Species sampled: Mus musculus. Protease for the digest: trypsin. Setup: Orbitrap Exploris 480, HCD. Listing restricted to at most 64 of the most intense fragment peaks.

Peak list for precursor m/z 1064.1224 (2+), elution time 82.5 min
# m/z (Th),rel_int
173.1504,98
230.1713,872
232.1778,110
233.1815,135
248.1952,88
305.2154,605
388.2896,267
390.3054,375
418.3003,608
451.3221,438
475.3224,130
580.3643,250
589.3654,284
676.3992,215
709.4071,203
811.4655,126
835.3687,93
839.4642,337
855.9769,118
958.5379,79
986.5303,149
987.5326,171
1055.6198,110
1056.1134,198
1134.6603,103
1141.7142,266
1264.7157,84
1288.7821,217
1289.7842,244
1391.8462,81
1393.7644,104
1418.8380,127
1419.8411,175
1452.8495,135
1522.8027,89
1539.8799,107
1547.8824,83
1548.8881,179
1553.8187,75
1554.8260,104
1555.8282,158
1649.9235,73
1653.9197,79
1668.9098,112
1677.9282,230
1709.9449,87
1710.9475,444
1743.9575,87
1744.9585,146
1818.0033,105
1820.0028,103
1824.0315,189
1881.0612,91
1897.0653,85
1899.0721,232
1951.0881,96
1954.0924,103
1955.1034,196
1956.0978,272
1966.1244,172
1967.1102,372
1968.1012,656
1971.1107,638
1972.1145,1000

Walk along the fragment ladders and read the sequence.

The neutral mass of the precursor (m/z 1064.1224, 2+) is 2126.230 Da.

y ladder from the C-terminus, baseline water + proton = 19.018:
y1 451.3221: +432.3043 = K(+304.21)
y2 580.3643: +129.0422 = E
y3 709.4071: +129.0428 = E
y4 1141.7142: +432.3071 = K(+304.21)
y5 1288.7821: +147.0679 = F
y? 1709.9449: +421.1628 = a gap, not read here
From the last y ion up to MH+: 417.29 = L/I with the terminal +304.21

b ladder (N-terminus first), start = proton (1.007):
b1 418.3003: +417.2930 = L/I with the terminal +304.21
b2 475.3224: +57.0221 = G
b3 589.3654: +114.0430 = N
b4 676.3992: +87.0338 = S
b5 839.4642: +163.0650 = Y
b6 986.5303: +147.0661 = F
b7 1418.8380: +432.3077 = K(+304.21)
b8 1547.8824: +129.0444 = E
From: last b ion; to: whole peptide (MH+ - H2O); difference: 561.34 = possibly E + K(+304.21) (order not shown)

Answer: the peptide is [+304.2071]-IGNSYFK[+304.2071]EEK[+304.2071], with calculated mass 2126.219 Da. The masses do not tell L from I, so that choice is not read from the ladders.

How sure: 99%
Ion assignments:
- 305.22: cleaved tag
- 390.31: a1
- 418.30: b1
- 451.32: y1
- 475.32: b2
- 580.36: y2
- 589.37: b3
- 676.40: b4
- 709.41: y3
- 811.47: a5
- 839.46: b5
- 958.54: a6
- 986.53: b6
- 987.53: b6 isotope
- 1141.71: y4
- 1288.78: y5
- 1289.78: y5 isotope
- 1418.84: b7
- 1419.84: b7 isotope
- 1547.88: b8
- 1709.94: y9